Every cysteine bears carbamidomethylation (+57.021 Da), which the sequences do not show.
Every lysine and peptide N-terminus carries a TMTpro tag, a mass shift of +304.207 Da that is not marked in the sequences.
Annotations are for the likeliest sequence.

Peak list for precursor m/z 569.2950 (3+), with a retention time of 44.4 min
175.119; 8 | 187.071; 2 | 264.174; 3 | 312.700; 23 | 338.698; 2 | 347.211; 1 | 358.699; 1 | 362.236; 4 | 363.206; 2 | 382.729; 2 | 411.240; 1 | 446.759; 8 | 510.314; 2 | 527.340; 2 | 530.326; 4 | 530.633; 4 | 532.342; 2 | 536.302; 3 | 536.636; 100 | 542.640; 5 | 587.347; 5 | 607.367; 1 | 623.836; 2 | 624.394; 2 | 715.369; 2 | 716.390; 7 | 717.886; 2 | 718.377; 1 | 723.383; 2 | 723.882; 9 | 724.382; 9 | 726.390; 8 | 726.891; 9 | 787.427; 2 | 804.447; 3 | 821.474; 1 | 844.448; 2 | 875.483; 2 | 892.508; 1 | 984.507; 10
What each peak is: 175.119 y1; 187.071 internal-GE; 264.174 y4^2+; 312.700 y5^2+; 347.211 y6-H3PO4^2+; 362.236 b1; 382.729 y7-H3PO4^2+; 411.240 y8-H3PO4^2+; 446.759 y9-H3PO4^2+; 510.314 y4-NH3; 527.340 y4; 530.326 b3; 536.636 precursor-H3PO4^3+; 587.347 b4; 607.367 y5-NH3; 623.836 y13-H3PO4^2+; 624.394 y5; 716.390 b5; 787.427 b6; 821.474 y8-H3PO4; 844.448 b7; 892.508 y9-H3PO4; 984.507 b9-H3PO4
Likeliest peptide: GPAGEAGAS[+79.9663]PPVRR (confidence 99%)
PTMs: phosphorylation on S9 | Calculated mass: 1704.8633 Da | Intensity explained: 75% | Bond coverage: 9 of 13 | Source protein: Beta-2-syntrophin (SNTB2, Q13425) | Position in protein: 102-115 | Organism: Homo sapiens | Measured neutral mass: 1704.863 Da | Order taken from the database: P2-A3, A8-S9, P11-R13

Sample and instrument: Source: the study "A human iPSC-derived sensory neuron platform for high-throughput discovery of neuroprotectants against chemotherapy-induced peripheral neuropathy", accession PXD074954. Material from Homo sapiens was analysed. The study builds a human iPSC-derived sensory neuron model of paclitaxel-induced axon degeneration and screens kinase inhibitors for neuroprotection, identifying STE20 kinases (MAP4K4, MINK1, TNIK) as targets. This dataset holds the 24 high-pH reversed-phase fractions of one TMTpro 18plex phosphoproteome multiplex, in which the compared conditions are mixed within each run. Sample details: run type: fraction series; extract: Fe-NTA phosphopeptide enrichment; fraction: 9. Proteolysis: trypsin. Spectra were recorded on Orbitrap Ascend using HCD fragmentation.